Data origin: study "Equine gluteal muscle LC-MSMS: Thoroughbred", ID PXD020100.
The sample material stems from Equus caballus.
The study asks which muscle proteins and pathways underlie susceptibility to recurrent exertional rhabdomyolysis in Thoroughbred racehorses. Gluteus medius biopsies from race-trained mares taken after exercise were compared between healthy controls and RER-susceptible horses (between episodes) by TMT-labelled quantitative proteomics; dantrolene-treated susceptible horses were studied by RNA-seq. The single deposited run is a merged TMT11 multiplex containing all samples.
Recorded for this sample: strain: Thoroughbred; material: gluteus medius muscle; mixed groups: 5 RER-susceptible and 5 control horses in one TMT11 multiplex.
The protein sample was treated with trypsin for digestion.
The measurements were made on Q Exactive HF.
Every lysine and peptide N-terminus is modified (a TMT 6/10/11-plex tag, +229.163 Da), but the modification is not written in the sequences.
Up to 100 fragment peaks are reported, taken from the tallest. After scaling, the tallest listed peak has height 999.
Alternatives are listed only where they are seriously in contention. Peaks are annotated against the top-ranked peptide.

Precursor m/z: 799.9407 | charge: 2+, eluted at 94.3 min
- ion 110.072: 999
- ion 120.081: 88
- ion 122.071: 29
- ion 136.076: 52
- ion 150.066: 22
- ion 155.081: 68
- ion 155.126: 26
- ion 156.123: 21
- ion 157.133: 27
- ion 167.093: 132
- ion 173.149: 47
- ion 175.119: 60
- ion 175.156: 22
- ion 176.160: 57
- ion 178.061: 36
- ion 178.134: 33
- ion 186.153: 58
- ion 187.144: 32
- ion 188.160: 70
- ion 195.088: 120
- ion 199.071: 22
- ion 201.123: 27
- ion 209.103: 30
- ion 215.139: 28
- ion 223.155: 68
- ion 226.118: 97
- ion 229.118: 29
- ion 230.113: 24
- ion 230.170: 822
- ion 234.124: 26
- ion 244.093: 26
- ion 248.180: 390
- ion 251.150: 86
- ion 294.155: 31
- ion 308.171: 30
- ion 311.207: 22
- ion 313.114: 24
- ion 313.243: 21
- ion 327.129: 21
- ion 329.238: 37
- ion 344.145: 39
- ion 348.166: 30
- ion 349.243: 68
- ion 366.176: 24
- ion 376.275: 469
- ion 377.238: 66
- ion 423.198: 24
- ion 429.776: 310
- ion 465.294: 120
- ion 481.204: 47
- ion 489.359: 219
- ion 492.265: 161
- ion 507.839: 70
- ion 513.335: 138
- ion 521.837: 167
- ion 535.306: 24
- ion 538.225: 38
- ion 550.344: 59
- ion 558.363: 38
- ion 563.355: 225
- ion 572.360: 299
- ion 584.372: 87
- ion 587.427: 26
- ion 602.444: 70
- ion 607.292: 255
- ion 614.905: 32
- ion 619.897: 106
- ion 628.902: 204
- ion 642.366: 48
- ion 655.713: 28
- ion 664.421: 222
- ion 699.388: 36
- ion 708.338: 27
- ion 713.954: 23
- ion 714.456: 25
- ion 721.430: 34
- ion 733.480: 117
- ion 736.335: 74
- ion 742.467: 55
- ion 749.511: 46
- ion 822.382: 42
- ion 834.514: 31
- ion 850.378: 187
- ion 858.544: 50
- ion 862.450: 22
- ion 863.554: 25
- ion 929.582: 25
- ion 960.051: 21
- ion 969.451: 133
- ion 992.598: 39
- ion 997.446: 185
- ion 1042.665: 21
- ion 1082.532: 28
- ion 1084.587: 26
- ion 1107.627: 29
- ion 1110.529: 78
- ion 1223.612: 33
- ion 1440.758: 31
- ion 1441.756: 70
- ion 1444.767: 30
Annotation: y1 = 376.275 | y2 = 489.359 | y3 = 602.444 | y4 = 749.511 | y5 = 863.554 | y6 = 992.598 | y7 = 1107.627 | b1 = 377.238 | b2 = 492.265 | b3 = 607.292 | b4 = 736.335 | b5 = 850.378 | b6 = 997.446 | b7 = 1110.529 | b8 = 1223.612 | a1 = 349.243 | a4 = 708.338 | a5 = 822.382 | a6 = 969.451 | a7 = 1082.532 | immonium F = 120.081 | tag ion = 230.170
Likeliest peptide: FDDENFILK, 99%
Elemental formula: C69[13C]8H117N13[15N]2O21 | Calculated monoisotopic mass: 1597.8758 Da | Precursor error: -5.6 ppm | Cleavages seen: 8 of 8 | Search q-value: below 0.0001 | Measured neutral mass: 1597.867 Da | Order taken from the database: none